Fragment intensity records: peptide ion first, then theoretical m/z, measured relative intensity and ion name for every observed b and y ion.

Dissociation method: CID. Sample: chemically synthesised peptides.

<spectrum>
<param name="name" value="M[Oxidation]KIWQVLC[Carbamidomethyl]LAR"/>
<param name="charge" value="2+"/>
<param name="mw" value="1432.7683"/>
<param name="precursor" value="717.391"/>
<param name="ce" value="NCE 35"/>
<MZ>246.156 276.138 359.240 389.222 430.245 458.260 519.271 538.275 575.301 594.817 630.336 632.355 643.874 703.360 731.423 802.428 859.482 915.512 1045.561 1075.543 1158.645 1188.627 1259.664 1286.740</MZ>
<i>3 12 5 28 2 3 17 8 13 3 3 22 8 12 22 10 35 12 100 5 40 3 5 5</i>
<label>"y2" "b2" "y3" "b3" "y7^2+" "b7^2+" "y4" "b8^2+" "b4" "b9^2+" "b10^2+" "y5" "y10^2+" "b5" "y6" "b6" "y7" "b7" "y8" "b8" "y9" "b9" "b10" "y10"</label>
</spectrum>

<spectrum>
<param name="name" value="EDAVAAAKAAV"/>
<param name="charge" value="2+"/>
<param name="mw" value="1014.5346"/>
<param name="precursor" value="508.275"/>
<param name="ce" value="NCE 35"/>
<MZ>189.123 245.077 260.160 316.114 350.721 378.698 386.240 388.255 414.217 415.182 443.753 449.735 459.293 486.219 530.330 557.257 601.367 628.294 700.435 756.389 771.472 827.426 898.463</MZ>
<i>4 3 3 16 5 1 2 26 5 35 5 78 53 22 47 14 100 13 14 7 10 11 30</i>
<label>"y2" "b2" "y3" "b3" "y8^2+" "b8^2+" "y9^2+" "y4" "b9^2+" "b4" "y10^2+" "b10^2+" "y5" "b5" "y6" "b6" "y7" "b7" "y8" "b8" "y9" "b9" "b10"</label>
</spectrum>

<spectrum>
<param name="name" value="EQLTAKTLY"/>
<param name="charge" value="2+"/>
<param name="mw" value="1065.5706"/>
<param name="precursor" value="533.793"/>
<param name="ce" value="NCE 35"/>
<MZ>182.081 258.108 295.165 371.193 396.213 405.242 443.256 472.240 524.308 543.277 595.345 671.372 696.393 772.420 809.477 885.504</MZ>
<i>55 8 8 4 9 4 17 3 100 2 30 2 31 3 21 28</i>
<label>"y1" "b2" "y2" "b3" "y3" "y7^2+" "b8^2+" "b4" "y4" "b5" "y5" "b6" "y6" "b7" "y7" "b8"</label>
</spectrum>

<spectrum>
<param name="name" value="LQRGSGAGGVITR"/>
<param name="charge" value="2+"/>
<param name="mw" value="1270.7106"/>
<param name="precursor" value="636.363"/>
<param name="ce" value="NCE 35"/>
<MZ>242.150 276.167 364.196 389.251 392.707 398.251 442.241 455.272 488.319 498.783 515.791 542.305 545.341 549.307 579.821 599.326 602.362 670.363 673.399 727.385 730.421 784.406 817.453 874.474 883.474 996.559 1097.606</MZ>
<i>8 5 2 7 1 16 3 3 3 3 23 3 7 5 10 3 21 6 9 3 21 15 16 100 48 34 19</i>
<label>"b2" "y2" "b8^2+" "y3" "b9^2+" "b3" "b10^2+" "b4" "y4" "b11^2+" "y11^2+" "b5" "y5" "b12^2+" "y12^2+" "b6" "y6" "b7" "y7" "b8" "y8" "b9" "y9" "y10" "b10" "b11" "b12"</label>
</spectrum>

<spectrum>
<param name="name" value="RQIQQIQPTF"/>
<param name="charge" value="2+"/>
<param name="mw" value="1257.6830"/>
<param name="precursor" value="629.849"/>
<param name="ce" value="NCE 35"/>
<MZ>267.134 364.187 384.230 398.251 448.259 492.245 496.785 526.310 547.309 605.329 654.368 733.388 767.452 861.446 895.511</MZ>
<i>6 59 1 2 3 13 3 4 16 1 3 3 23 2 100</i>
<label>"y2" "y3" "b6^2+" "b3" "b7^2+" "y4" "b8^2+" "b4" "b9^2+" "y5" "b5" "y6" "b6" "y7" "b7"</label>
</spectrum>

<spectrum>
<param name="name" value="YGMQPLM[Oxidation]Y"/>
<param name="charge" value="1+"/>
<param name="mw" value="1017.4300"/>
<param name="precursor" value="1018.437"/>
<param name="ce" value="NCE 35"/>
<MZ>329.117 442.201 480.191 539.253 577.244 667.312 690.328 798.352 837.363 855.374</MZ>
<i>8 3 2 100 2 7 15 3 51 3</i>
<label>"y2" "y3" "b4" "y4" "b5" "y5" "b6" "y6" "b7" "y7"</label>
</spectrum>

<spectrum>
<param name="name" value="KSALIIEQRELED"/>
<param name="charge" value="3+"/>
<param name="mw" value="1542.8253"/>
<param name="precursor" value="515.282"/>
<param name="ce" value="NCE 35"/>
<MZ>263.087 313.715 376.171 378.237 400.255 442.266 459.712 505.214 572.796 584.838 626.424 641.380 661.315 705.901 708.372 789.374 918.416</MZ>
<i>4 1 2 2 2 3 3 2 1 8 3 46 3 100 9 3 1</i>
<label>"y2" "b6^2+" "y3" "b7^2+" "b4" "b8^2+" "y7^2+" "y4" "y9^2+" "b10^2+" "b6" "b11^2+" "y5" "b12^2+" "y12^2+" "y6" "y7"</label>
</spectrum>

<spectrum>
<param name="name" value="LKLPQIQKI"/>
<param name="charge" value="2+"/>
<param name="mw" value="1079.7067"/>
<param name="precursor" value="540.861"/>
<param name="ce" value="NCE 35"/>
<MZ>242.186 260.197 355.270 363.729 388.255 420.271 452.323 475.313 484.319 501.340 580.382 629.398 693.466 726.451 821.524 839.535 949.619 967.630</MZ>
<i>35 9 36 1 4 3 6 14 35 5 5 2 7 100 16 66 4 1</i>
<label>"b2" "y2" "b3" "y6^2+" "y3" "y7^2+" "b4" "b8^2+" "y8^2+" "y4" "b5" "y5" "b6" "y6" "b7" "y7" "b8" "y8"</label>
</spectrum>

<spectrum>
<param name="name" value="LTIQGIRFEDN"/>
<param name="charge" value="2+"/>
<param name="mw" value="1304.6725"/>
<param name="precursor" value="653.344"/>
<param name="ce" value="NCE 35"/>
<MZ>215.139 248.088 377.130 391.748 425.706 456.282 465.282 489.736 513.303 524.199 529.803 546.278 587.317 596.801 626.387 680.300 782.488 793.384 850.405 929.557 978.464 1058.599 1091.548 1173.626</MZ>
<i>3 12 5 6 5 14 3 9 11 39 15 77 100 20 33 82 50 12 80 11 42 39 9 9</i>
<label>"b2" "y2" "y3" "b7^2+" "y7^2+" "b4" "b8^2+" "y8^2+" "b5" "y4" "b9^2+" "y9^2+" "b10^2+" "y10^2+" "b6" "y5" "b7" "y6" "y7" "b8" "y8" "b9" "y9" "b10"</label>
</spectrum>

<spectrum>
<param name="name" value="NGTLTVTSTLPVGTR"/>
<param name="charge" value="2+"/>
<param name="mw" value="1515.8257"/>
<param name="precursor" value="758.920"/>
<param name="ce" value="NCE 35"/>
<MZ>273.119 333.188 386.203 432.257 487.251 515.798 529.309 566.322 586.320 622.864 642.393 673.388 687.367 701.899 743.441 774.399 830.473 875.447 931.521 988.531 1030.589 1085.584 1131.637 1184.652 1244.721</MZ>
<i>7 3 6 1 8 1 79 1 39 3 38 3 22 7 29 7 36 18 100 36 25 2 34 14 11</i>
<label>"b3" "y3" "b4" "y4" "b5" "y10^2+" "y5" "y11^2+" "b6" "y12^2+" "y6" "y13^2+" "b7" "y14^2+" "y7" "b8" "y8" "b9" "y9" "b10" "y10" "b11" "y11" "b12" "y12"</label>
</spectrum>

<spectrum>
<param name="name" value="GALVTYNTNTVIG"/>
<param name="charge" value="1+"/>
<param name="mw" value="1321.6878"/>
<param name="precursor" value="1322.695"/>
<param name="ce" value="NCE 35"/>
<MZ>442.266 605.329 718.373 719.372 820.420 881.436 934.463 982.484 1035.510 1081.552 1134.579 1194.636 1247.663</MZ>
<i>1 3 4 6 6 4 10 8 28 17 90 8 100</i>
<label>"b5" "b6" "y7" "b7" "b8" "y8" "b9" "y9" "b10" "y10" "b11" "y11" "b12"</label>
</spectrum>

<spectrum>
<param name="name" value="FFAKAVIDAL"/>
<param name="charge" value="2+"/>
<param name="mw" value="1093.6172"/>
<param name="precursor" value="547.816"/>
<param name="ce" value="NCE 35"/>
<MZ>203.139 295.144 318.166 431.250 446.750 482.269 494.276 530.318 601.356 664.382 729.451 777.466 800.488 892.493 963.530</MZ>
<i>11 22 17 22 17 100 11 22 11 44 6 56 50 33 56</i>
<label>"y2" "b2" "y3" "y4" "b8^2+" "b9^2+" "b4" "y5" "y6" "b6" "y7" "b7" "y8" "b8" "b9"</label>
</spectrum>